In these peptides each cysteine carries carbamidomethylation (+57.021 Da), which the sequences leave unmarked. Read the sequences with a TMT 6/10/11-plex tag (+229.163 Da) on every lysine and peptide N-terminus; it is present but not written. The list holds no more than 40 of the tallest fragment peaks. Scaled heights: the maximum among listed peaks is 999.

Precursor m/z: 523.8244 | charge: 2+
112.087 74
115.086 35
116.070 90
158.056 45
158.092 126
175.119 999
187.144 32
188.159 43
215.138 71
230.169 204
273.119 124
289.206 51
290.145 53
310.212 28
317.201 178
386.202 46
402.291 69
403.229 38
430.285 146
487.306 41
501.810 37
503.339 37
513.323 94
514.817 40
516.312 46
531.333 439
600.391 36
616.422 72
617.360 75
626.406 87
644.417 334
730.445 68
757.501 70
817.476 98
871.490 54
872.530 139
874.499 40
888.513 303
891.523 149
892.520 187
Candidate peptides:
#1 SITLIDR - very strong, 99%
Mods: only the fixed ones | Mass error: +0.8 ppm | Share of listed intensity explained: 76% | Bond coverage: 6 of 6 | Protein match: Apolipophorins (apolpp, Q9V496) | Location: 2836-2842 | Species: Drosophila melanogaster | Observed mass: 1045.634 Da | Order not shown by the fragments: none
Matched peaks:
112.087: imm. R-NH3
158.092: y1-NH3
175.119: y1
187.144: int. IT-CO
215.138: int. IT
230.169: tag ion
273.119: y2-NH3
289.206: a1
290.145: y2
317.201: b1
386.202: y3-NH3
402.291: a2
403.229: y3
430.285: b2
503.339: a3
513.323: b3-H2O
514.817: parent-H2O 2+
516.312: y4
531.333: b3
616.422: a4
617.360: y5
626.406: b4-H2O
644.417: b4
730.445: y6
757.501: b5
872.530: b6

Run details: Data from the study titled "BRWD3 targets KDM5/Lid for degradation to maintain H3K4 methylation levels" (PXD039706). This sample is of Drosophila melanogaster origin. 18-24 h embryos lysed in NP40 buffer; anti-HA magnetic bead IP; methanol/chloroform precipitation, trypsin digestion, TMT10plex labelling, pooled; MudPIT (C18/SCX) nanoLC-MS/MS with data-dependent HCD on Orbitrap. The sample: material: embryos; time: 18-24 h after egg laying; extract: anti-HA immunoprecipitation; mixed conditions: BRWD3-HA IP and Oregon-R control IP, 3 replicates each. Peptides were produced with trypsin as the protease. Acquisition: HCD on Orbitrap Fusion.